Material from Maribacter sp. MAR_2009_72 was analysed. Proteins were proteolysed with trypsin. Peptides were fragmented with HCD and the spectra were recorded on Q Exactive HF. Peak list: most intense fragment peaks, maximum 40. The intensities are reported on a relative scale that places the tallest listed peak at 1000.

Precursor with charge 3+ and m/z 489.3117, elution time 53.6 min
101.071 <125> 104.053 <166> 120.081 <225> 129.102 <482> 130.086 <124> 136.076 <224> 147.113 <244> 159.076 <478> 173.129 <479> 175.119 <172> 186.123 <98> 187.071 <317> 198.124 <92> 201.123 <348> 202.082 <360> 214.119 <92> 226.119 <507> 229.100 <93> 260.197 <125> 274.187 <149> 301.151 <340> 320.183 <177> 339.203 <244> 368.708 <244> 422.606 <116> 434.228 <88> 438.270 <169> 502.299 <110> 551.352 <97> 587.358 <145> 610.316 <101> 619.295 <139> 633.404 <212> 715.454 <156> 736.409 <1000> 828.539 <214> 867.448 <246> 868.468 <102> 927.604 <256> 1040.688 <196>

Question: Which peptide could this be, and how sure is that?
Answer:
1) ISPQIVIKVPMIK, firm, 99%

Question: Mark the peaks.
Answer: y(1) (147.113) | y(2) (260.197) | y(5) (587.358) | y(6) (715.454) | y(7) (828.539) | y(8) (927.604) | y(9) (1040.688) | y(11)(2+) (633.404) | y(11)(3+) (422.606) | b(2) (201.123) | y(1)-H2O (129.102) | y(1)-NH3 (130.086) | a(2) (173.129) | int. PQI (339.203) | int. PQIV (438.270) | int. PQIVI (551.352) | imm(Q) (101.071) | imm(M) (104.053)